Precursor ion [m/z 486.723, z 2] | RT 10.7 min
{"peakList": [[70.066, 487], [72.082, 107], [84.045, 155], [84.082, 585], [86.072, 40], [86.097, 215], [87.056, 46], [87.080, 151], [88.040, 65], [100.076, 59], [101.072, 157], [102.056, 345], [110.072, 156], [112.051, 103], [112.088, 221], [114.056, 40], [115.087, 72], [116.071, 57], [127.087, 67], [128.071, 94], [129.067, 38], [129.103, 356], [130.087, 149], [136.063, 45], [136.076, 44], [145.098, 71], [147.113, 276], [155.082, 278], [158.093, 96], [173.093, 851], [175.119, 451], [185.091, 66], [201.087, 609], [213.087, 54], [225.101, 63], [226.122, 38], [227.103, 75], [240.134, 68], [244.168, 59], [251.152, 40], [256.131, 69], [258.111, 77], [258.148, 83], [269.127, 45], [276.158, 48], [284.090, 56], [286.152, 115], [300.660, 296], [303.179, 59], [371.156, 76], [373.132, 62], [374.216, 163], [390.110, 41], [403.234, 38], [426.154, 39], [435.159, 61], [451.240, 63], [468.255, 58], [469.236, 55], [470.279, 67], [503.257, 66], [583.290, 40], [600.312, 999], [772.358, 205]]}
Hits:
* AEGDPEAQR - firm
Mods: none; Protein: Presenilin-1 (PSEN1, P49768); Observed mass: 971.431 Da; Order not fixed by the main ion series: A1-E2
Assignments:
y1 175.119
y2 303.179
y3 374.216
y4 503.257
y5 600.312
y5^2 300.660
y7 772.358
b2 201.087
b3 258.111
b4 373.132
y1-NH3 158.093
y2-NH3 286.152
y5-NH3 583.290
a2 173.093
int. DP-CO 185.091
int. DP 213.087
int. PE 227.103
P immonium 70.066
E-H2O immonium 84.045
D immonium 88.040
Q immonium 101.072
E immonium 102.056
R-NH3 immonium 112.088

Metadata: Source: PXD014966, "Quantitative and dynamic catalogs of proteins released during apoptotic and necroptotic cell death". Material from Homo sapiens was analysed. Recorded for this sample: time: 7 h; method: label-free. Proteolysis was carried out with trypsin. Fragmentation by HCD.